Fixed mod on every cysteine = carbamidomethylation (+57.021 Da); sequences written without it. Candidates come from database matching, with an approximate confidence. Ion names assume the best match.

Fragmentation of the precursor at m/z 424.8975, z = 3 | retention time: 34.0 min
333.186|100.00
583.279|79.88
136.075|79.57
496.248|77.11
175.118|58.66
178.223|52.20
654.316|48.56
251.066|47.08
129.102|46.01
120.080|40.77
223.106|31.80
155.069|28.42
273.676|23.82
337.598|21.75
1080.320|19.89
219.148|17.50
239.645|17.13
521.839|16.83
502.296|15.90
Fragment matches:
y1 +R 175.118
y3 +GT 333.186
y4 +Y 496.248
y5 +S 583.279
y6 +A 654.316
F immonium 120.080
Y immonium 136.075
Call: MKFVLASYGTR (confidence 99%)
Formula: C58H93N15O15S
Monoisotopic mass: 1271.6696 Da
Share of listed intensity explained: 59%
Bond coverage: 5 of 10
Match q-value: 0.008
From protein: Glycosyl transferase (gtf1, A0QPG4)

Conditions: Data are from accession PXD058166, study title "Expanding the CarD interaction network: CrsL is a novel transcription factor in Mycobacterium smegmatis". Species sampled: Mycolicibacterium smegmatis. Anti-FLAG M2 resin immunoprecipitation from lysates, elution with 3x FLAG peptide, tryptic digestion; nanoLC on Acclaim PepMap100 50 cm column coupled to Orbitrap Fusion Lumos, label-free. Sample details: material: cells; genotype: CarD-FLAG; treatment: anhydrotetracycline induction; dose: 1 ng/mL anhydrotetracycline; time: stationary phase (24 h); medium: Middlebrook 7H9 with 0.2% glycerol and 0.05% Tween 80; extract: anti-FLAG immunoprecipitation eluate. The digestion used trypsin. Which instrument and fragmentation? Orbitrap Fusion Lumos and HCD.